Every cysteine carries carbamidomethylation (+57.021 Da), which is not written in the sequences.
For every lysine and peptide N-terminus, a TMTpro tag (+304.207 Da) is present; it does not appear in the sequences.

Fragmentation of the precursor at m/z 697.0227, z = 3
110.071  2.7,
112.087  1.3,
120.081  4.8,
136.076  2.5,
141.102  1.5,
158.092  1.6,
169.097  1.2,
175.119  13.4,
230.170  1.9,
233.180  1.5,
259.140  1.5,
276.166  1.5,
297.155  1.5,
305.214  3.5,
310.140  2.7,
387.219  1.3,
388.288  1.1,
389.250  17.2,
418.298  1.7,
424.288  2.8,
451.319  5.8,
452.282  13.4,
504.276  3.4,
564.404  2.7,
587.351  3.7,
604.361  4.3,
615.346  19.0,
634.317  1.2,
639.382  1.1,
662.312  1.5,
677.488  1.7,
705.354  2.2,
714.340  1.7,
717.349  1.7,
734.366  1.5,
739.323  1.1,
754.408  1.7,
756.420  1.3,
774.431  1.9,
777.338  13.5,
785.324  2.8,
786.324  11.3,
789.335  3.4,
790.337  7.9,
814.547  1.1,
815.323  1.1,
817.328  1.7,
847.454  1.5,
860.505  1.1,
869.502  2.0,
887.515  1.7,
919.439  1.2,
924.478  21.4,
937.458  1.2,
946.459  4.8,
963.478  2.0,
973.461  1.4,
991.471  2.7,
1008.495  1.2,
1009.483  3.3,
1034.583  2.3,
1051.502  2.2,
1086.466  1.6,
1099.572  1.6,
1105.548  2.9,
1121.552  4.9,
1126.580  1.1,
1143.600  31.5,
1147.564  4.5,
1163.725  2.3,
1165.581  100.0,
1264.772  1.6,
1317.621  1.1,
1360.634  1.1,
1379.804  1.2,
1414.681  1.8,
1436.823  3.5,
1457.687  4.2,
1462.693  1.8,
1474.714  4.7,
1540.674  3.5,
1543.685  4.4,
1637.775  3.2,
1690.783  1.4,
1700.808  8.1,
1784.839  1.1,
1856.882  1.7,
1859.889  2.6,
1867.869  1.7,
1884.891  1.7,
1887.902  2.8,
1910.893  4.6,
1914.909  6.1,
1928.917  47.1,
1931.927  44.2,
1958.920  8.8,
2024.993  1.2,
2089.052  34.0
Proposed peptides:
* FYPPDPAQLTEDITR and a sodium ion in place of a proton (+21.982 Da), position not fixed by the fragments (prob. 90%)
Precursor neutral mass: 2088.046 Da
Peak labels: 112.09 = immonium R-NH3 | 120.08 = immonium F | 136.08 = immonium Y | 158.09 = y1-NH3 | 175.12 = y1 | 259.14 = y2-NH3 | 276.17 = y2 | 297.16 = internal PAQ | 305.21 = intact tag | 389.25 = y3 | 424.29 = a1 | 452.28 = b1 | 504.28 = y4 | 587.35 = a2 | 615.35 = b2 | 734.37 = y6 | 847.45 = y7 | 946.46 = b5 | 1126.58 = y10-NH3 | 1143.60 = y10 | 1360.63 = y12-NH3 | 1457.69 = y13-NH3 | 1474.71 = y13 | 1637.78 = y14 | 1700.81 = b12 | 2089.05 = precursor

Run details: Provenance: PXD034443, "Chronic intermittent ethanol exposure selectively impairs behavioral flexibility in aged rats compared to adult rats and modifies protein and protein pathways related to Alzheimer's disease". The sample is from Rattus norvegicus. Conditions of this sample: material: hippocampus; time: aged (70 weeks old at start); tmt mix: ethanol gavage and water gavage rats; fraction: 24. Protease used: trypsin. Data were collected on Q Exactive HF.